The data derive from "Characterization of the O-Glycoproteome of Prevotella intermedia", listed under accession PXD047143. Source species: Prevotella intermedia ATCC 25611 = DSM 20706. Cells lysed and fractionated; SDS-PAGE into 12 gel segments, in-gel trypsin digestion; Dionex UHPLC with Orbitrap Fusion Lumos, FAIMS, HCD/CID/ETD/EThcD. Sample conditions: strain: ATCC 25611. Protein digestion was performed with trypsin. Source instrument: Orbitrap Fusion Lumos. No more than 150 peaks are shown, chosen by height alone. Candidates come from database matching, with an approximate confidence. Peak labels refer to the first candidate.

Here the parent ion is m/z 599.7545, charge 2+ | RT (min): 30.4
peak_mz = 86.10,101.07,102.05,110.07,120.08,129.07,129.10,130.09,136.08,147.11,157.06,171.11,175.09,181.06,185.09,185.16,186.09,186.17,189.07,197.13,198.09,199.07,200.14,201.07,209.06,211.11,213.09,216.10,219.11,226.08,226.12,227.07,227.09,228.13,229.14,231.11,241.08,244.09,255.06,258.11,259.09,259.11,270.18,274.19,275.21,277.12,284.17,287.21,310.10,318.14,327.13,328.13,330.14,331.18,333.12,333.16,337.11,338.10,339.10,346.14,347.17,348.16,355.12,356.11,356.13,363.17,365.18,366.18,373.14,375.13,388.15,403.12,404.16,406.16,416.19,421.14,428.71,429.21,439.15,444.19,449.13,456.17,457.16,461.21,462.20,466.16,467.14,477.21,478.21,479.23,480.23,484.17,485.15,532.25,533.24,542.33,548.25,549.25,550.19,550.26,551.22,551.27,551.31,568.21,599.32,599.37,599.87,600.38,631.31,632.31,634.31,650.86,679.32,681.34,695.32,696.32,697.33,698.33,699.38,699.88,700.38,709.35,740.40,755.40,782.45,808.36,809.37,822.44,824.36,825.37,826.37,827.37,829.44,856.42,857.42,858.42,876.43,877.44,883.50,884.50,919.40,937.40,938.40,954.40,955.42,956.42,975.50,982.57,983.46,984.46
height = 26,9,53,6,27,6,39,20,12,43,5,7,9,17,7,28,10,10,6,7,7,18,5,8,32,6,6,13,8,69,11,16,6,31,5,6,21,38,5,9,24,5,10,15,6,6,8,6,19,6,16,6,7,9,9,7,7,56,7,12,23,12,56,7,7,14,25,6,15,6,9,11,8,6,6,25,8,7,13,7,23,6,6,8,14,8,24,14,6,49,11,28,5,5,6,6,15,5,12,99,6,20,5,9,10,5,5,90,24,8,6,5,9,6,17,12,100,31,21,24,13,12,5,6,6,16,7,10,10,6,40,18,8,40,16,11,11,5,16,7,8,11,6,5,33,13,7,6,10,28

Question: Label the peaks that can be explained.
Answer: 147.11: y1, 365.18: y2, 479.23: y3, 550.26: y4, 697.33: y5, 826.37: y6, 955.42: y7, 244.09: b2, 373.14: b3, 129.10: y1-18, 130.09: y1-17, 347.17: y2-18, 348.16: y2-17, 461.21: y3-18, 462.20: y3-17, 532.25: y4-18, 533.24: y4-17, 808.36: y6-18, 937.40: y7-18, 226.08: b2-18, 227.07: b2-17, 355.12: b3-18, 356.11: b3-17, 484.17: b4-18, 485.15: b4-17, 102.05: a1, 216.10: a2, 186.09: internal AN, 219.11: internal FA, 241.08: internal EE-18, 259.09: internal EE, 259.11: internal EF-18, 277.12: internal EF, 333.12: internal NW(diox), 333.16: internal FAN, 388.15: internal EEF-18, 404.16: internal ANW(diox), 406.16: internal EEF, 551.22: internal FANW(diox), 120.08: Imm-F, 227.09: b2-18+i, 356.13: b3-18+i, 366.18: y2+i, 480.23: y3+i, 551.27: y4+i, 698.33: y5+i, 809.37: y6-18+i, 827.37: y6+i, 938.40: y7-18+i, 956.42: y7+i

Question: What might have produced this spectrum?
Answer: ENEEFANW(diox)K (confidence 0.90)

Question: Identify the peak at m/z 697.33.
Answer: m/z 697.33 is assigned as y5, that is, the last 5 residues (FANWK), charge 1+.

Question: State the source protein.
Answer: Peptidyl-prolyl cis-trans isomerase (PIOMA14_I_1814, A0A0S3ULE8), residues 40 to 48; the same sequence is also encoded elsewhere (other genes: 4).

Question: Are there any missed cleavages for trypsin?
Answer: The peptide contains none.